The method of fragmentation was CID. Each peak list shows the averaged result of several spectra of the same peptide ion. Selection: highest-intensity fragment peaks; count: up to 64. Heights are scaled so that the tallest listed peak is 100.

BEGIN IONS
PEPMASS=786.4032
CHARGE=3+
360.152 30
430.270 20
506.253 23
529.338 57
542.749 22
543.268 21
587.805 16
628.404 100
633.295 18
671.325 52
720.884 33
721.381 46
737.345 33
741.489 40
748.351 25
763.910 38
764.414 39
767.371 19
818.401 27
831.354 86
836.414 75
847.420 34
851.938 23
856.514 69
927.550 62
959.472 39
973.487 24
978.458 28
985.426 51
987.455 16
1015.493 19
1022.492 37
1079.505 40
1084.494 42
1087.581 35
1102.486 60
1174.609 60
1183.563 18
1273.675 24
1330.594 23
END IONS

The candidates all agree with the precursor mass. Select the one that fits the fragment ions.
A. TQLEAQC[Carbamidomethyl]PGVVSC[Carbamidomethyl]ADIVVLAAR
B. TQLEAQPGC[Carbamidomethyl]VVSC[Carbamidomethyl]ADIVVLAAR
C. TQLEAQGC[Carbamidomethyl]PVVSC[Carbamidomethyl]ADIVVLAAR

It's A: TQLEAQC[Carbamidomethyl]PGVVSC[Carbamidomethyl]ADIVVLAAR. Looking at matched b and y ions, we get 17 for A, 15 for B and 15 for C.

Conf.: 0.99
Assigned peaks: 430.270: y4, 529.338: y5, 543.268: b5, 587.805: y11(2+), 628.404: y6, 671.325: b6, 741.489: y7, 763.910: y15(2+), 764.414: y15(2+) iso1, 831.354: b7, 856.514: y8, 927.550: y9, 985.426: b9, 1084.494: b10, 1087.581: y10, 1174.609: y11, 1183.563: b11, 1273.675: y12